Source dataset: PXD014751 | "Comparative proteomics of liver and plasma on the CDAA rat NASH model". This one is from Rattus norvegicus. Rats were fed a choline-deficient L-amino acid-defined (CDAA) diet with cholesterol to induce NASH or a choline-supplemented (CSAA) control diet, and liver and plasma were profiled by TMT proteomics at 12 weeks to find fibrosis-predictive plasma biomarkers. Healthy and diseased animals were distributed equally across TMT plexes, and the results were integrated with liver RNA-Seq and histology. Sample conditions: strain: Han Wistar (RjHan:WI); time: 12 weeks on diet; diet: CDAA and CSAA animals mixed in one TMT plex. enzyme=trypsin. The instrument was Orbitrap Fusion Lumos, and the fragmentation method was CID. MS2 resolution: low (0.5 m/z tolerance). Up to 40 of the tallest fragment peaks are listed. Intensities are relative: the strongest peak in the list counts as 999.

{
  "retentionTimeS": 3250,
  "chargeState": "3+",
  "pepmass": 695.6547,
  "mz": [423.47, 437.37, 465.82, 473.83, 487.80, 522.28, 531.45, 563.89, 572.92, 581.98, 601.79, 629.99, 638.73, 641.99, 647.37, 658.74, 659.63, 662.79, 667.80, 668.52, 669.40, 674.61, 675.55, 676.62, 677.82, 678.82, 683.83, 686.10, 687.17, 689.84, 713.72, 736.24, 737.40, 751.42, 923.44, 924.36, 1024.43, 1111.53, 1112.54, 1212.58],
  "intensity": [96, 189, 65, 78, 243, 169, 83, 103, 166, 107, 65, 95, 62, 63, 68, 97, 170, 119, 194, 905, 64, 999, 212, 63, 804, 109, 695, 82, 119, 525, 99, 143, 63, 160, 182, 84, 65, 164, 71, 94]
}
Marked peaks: b6²⁺ = 437.37; b7²⁺ = 487.80; y4 = 522.28; b8²⁺ = 531.45; b9-H2O²⁺ = 572.92; b9²⁺ = 581.98; b4-H2O = 647.37; b11-H2O²⁺ = 658.74; b11²⁺ = 667.80; precursor-H2O³⁺ = 689.84; b5 = 736.24; b5 iso1 = 737.40; y7 = 751.42; y9 = 923.44; y9 iso1 = 924.36; y10 = 1024.43; y11 = 1111.53; y11 iso1 = 1112.54; y12 = 1212.58
Peptide matches: {"[TMT6plex]-SC[Carbamidomethyl]TSAHTSTGDGTAM[Oxidation]VTR": "90%"}
Molecular formula: C78[13C]4H138N25[15N]O33S2
Precursor mass error: -2.1 ppm
Matched intensity: 36%
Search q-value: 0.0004
Source protein: Succinate dehydrogenase [ubiquinone] flavoprotein subunit, mitochondrial (Sdha, Q920L2)
Precursor neutral mass: 2083.942 Da
Termini: one end was not made by the enzyme